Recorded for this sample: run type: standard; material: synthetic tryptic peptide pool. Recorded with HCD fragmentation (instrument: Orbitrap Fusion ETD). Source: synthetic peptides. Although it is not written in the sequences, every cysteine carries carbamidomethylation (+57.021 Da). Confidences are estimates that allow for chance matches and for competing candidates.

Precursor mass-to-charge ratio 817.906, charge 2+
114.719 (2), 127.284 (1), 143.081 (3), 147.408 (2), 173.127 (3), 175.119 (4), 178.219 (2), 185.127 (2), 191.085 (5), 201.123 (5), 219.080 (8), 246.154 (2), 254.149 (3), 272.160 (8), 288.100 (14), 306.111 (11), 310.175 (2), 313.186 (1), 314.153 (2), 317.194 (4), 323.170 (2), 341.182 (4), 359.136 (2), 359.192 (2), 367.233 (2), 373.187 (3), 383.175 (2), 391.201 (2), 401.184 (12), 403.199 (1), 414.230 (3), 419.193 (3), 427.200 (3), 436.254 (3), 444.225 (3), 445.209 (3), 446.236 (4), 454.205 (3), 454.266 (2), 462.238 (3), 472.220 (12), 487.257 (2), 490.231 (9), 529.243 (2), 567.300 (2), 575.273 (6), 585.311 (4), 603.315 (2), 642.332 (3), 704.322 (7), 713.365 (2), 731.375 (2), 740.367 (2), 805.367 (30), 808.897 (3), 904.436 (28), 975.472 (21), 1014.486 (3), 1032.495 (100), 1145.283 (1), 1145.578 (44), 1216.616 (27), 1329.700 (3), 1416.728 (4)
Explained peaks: internal AA (143.081); internal SL-CO (173.127); y1 (175.119); internal LA (185.127); a2 (191.085); internal SL (201.123); b2 (219.080); y2 (246.154); internal SLA-H2O (254.149); internal SLA (272.160); b3-H2O (288.100); b3 (306.111); internal ALGA (313.186); y3 (317.194); a4 (391.201); b4-H2O (401.184); internal MSLA (403.199); b4 (419.193); y4 (446.236); a5 (462.238); b5-H2O (472.220); b5 (490.231); y5 (575.273); b6-H2O (585.311); b6 (603.315); b7-H2O (642.332); y6 (704.322); b8-H2O (713.365); b8 (731.375); y7 (805.367); precursor-H2O 2+ (808.897); y8 (904.436); y9 (975.472); y10-H2O (1014.486); y10 (1032.495); y11 (1145.578); y12 (1216.616); y13 (1329.700); y14 (1416.728)
Sequences that fit:
- SMSLALGAVTEEEAAR (0.99)
PTMs: none
Molecular formula: C67H115N19O26S
Calculated monoisotopic mass: 1633.7981 Da
Share of listed intensity explained: 88%
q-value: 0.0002
Neutral mass: 1633.797 Da
Residues whose order the peaks leave open: S1-M2